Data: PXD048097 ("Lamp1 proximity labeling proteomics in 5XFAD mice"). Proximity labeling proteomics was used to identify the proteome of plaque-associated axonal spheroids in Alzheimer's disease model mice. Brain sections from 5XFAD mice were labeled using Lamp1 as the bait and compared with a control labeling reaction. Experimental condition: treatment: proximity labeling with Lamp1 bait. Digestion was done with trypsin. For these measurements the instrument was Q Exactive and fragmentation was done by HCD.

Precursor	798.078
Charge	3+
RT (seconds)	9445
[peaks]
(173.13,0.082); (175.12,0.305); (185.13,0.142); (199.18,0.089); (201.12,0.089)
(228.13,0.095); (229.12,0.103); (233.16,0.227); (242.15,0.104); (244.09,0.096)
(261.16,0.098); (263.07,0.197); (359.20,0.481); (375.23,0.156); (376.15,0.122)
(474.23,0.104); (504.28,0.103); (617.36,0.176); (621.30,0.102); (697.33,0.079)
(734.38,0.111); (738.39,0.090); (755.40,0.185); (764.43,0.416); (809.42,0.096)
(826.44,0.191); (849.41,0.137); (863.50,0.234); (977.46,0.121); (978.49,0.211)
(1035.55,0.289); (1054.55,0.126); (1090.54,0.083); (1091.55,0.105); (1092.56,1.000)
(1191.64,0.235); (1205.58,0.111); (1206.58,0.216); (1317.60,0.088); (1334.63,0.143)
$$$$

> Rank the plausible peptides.
LAGSGGVNVAIDM(ox)VGGDVFLESLR
P(correct): 99%

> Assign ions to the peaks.
| m/z | ion |
|---|---|
| 1092.56 | y10 |
| 764.43 | y6 |
| 175.12 | y1 |
| 1035.55 | y9 |
| 1191.64 | y11 |
| 863.50 | y7 |
| 233.16 | int(FL-CO) |
| 263.07 | int(DM(ox)) |
| 826.44 | b10 |
| 755.40 | b9 |
| 617.36 | y5 |
| 375.23 | y3 |
| 185.13 | b2 |
| 1054.55 | b12 |
| 376.15 | int(IDM(ox)) |
| 242.15 | b3 |
| 229.12 | int(ID) |
| 261.16 | int(FL) |
| 201.12 | int(SL) |
| 173.13 | int(SL-CO) |

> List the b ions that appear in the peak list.
b2, b3, b9, b10 and b12.